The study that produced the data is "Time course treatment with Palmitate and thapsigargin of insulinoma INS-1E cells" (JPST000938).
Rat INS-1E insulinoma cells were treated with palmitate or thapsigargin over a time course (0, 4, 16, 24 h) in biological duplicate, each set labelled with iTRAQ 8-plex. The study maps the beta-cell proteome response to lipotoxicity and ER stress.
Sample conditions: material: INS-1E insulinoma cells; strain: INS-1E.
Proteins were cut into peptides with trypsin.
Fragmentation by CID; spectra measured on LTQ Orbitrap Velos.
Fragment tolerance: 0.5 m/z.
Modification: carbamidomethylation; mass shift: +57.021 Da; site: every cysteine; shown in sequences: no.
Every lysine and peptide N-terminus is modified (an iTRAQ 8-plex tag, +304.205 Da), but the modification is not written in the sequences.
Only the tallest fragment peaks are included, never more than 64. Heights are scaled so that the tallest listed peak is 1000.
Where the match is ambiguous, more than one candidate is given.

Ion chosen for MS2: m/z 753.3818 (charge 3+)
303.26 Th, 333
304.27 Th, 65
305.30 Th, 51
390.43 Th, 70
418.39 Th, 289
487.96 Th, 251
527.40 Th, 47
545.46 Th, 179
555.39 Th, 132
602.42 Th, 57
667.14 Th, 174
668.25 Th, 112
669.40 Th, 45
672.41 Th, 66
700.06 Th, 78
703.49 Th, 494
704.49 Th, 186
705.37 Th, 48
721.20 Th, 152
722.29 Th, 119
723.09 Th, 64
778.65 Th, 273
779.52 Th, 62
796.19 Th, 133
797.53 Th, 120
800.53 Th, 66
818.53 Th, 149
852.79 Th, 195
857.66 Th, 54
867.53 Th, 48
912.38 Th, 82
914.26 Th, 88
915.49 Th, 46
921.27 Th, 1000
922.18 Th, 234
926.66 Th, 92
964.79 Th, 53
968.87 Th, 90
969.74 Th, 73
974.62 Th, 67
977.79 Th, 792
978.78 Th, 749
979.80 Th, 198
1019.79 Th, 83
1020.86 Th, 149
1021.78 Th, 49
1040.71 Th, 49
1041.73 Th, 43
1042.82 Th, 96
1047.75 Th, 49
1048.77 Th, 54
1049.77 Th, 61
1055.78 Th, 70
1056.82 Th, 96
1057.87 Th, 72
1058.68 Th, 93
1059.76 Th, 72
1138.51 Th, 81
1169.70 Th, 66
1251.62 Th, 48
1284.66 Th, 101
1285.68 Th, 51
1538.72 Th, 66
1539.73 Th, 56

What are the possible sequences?
IHIEENEDRDTGLEQR 99%

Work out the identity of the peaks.
303.26 [y2] | 602.42 [y5] | 703.49 [y6] | 818.53 [y7] | 974.62 [y8] | 487.96 [y8++] | 667.14 [y11++] | 796.19 [y13++] | 852.79 [y14++] | 921.27 [y15++] | 418.39 [b1] | 555.39 [b2] | 797.53 [b4] | 926.66 [b5] | 1040.71 [b6] | 1169.70 [b7] | 1284.66 [b8] | 721.20 [b9++] | 778.65 [b10++] | 857.66 [b12++] | 914.26 [b13++] | 1042.82 [b15++] | 800.53 [y7-H2O] | 390.43 [a1] | 545.46 [y4 or y9++] | 704.49 [y6 isotope] | 1285.68 [b8 isotope]

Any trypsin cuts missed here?
It contains 1, located after R9.